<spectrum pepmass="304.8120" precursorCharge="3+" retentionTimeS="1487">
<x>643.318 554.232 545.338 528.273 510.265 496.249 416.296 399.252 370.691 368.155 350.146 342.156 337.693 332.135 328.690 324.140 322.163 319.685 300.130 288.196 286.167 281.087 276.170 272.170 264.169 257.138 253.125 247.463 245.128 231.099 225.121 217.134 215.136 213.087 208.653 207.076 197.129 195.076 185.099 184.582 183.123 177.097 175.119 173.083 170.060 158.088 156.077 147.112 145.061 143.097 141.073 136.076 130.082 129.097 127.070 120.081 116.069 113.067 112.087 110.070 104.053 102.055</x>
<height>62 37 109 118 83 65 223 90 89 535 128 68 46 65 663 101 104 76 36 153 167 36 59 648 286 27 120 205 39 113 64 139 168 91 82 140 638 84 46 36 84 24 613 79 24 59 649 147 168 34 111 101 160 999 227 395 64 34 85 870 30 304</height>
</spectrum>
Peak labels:
156.077: y1 +H
368.155: y3 +PD
184.582: y3 2+
496.249: y4 +K
643.318: y5 +F
322.163: y5 2+
370.691: y6 2+ +P
247.463: y6 3+
350.146: y3-H2O
145.061: a2
110.070: immonium H
120.081: immonium F
Possible identities:
1) DGPFKPDH (confidence 98%)
Formula: C41H57N11O13
Cleavages seen: 5 of 7
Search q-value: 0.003
From protein: adenosylhomocysteinase (AHCY, A0A8V0ZZJ0)
Protein positions: 410-417
Taxon: Gallus gallus
Neutral mass: 911.414 Da
Termini: one end was not made by the enzyme
Stretches of unproven order: D1-G2, P6-D7

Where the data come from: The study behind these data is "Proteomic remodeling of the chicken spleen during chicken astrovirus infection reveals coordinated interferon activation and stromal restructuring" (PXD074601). Sample species: Gallus gallus. Experimental condition: strain: specific-pathogen-free White Leghorn; material: spleen; time: 4 days post-infection. Peptides were produced with trypsin as the protease. Acquired on Q Exactive.